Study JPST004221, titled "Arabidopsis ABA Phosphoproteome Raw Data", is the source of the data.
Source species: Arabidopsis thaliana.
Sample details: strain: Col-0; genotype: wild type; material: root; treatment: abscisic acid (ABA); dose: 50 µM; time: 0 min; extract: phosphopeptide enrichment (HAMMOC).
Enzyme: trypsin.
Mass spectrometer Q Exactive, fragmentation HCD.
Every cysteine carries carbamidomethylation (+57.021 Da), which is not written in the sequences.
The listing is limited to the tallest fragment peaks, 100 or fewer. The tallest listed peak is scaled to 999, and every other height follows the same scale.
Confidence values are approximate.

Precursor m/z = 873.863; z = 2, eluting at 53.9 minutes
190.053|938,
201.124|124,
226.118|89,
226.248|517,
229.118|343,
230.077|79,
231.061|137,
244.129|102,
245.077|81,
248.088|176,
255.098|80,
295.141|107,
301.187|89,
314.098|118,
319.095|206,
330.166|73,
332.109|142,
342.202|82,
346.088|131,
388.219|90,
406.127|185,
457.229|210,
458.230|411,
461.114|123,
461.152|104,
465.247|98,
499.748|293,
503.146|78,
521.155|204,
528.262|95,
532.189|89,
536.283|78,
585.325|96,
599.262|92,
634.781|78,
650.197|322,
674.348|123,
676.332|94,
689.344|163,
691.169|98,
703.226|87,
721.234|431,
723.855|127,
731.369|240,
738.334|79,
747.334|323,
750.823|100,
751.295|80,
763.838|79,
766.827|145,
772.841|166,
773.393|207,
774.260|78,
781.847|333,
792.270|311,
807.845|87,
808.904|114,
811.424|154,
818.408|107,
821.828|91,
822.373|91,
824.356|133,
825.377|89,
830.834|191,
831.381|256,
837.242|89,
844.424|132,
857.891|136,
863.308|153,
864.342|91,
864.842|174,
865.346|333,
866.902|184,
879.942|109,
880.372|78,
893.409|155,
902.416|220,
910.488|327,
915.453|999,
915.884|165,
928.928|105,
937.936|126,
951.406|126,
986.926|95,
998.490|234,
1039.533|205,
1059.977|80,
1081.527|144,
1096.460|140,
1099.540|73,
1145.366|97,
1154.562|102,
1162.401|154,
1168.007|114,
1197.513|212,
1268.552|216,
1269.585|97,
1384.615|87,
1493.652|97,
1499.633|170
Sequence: IDLDKPEVEDDDDND
ID confidence: 99%
Not ruled out: -
Modifications: none
Monoisotopic mass: 1745.7115 Da
Cleavages seen: 11 of 14
Protein match: Nascent polypeptide-associated complex subunit alpha-like protein 3 (At5g13850, Q6ICZ8)
Location: 18-32
Species: Arabidopsis thaliana
Cleavage: one end was not made by the enzyme
What each peak is:
201.12  a2
229.12  b2
230.08  y2-H2O
231.06  y2-NH3
248.09  y2
342.20  b3
346.09  y3-NH3
457.23  b4
461.11  y4-NH3
585.33  b5
691.17  y6-NH3
751.30  y13-NH3(2+)
811.42  b7
837.24  y7
865.35  parent-NH3(2+)
910.49  b8
1039.53  b9
1145.37  y10-NH3
1154.56  b10
1162.40  y10
1269.59  b11
1384.62  b12
1499.63  b13